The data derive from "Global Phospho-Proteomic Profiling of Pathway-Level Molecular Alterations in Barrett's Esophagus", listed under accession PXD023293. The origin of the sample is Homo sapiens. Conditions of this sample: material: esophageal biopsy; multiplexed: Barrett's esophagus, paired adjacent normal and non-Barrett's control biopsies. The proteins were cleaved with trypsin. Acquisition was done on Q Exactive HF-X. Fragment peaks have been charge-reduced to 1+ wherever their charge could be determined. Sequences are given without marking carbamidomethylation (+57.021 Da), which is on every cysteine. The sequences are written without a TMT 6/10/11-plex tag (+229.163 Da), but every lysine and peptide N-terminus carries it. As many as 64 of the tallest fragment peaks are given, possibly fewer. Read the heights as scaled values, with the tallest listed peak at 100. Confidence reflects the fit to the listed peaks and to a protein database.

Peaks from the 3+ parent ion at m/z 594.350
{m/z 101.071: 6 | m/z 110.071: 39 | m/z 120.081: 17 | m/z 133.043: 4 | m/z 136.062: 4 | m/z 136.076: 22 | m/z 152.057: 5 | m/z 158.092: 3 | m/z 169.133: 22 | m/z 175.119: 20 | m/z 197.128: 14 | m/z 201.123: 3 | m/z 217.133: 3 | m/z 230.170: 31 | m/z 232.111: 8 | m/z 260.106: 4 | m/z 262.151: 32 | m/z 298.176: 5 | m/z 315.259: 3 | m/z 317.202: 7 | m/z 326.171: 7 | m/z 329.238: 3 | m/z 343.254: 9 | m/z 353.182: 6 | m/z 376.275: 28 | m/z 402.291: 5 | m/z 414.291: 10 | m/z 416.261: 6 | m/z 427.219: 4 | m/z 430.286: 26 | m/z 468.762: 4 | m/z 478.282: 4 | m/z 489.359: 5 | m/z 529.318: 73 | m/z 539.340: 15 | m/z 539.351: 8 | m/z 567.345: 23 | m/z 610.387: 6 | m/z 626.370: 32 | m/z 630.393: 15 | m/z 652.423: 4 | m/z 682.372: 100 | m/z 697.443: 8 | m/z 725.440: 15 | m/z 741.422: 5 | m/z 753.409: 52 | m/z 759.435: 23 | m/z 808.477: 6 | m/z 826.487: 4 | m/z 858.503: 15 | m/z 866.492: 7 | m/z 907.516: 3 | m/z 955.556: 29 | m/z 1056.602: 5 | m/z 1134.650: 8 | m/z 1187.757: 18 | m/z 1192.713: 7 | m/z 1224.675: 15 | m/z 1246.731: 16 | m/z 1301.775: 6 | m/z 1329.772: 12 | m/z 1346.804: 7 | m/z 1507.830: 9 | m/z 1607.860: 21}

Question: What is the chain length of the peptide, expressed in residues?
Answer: Its length is 14 residues.

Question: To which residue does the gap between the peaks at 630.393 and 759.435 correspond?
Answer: They sit 129.042 apart, and that matches glutamate (E) (residue mass 129.043).

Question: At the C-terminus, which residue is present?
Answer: Arginine (R)

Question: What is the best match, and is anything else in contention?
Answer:
#1 LADPVTPVETILQR [99%]

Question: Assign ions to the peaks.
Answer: 101.071 -> immonium Q | 158.092 -> y1-NH3 | 175.119 -> y1 | 230.170 -> cleaved tag | 298.176 -> PVT internal | 315.259 -> a1 | 326.171 -> PVE internal | 343.254 -> b1 | 414.291 -> b2 | 416.261 -> y3 | 427.219 -> TPVE internal | 478.282 -> y8++ | 529.318 -> b3 | 626.370 -> b4 | 630.393 -> y5 | 697.443 -> a5 | 725.440 -> b5 | 741.422 -> y6-H2O | 759.435 -> y6 | 808.477 -> b6-H2O | 826.487 -> b6 | 858.503 -> y7 | 955.556 -> y8 | 1056.602 -> y9

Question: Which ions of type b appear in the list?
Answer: b1, b2, b3, b4, b5 and b6.

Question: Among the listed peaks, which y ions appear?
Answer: y1, y3, y5, y6, y7, y8 and y9.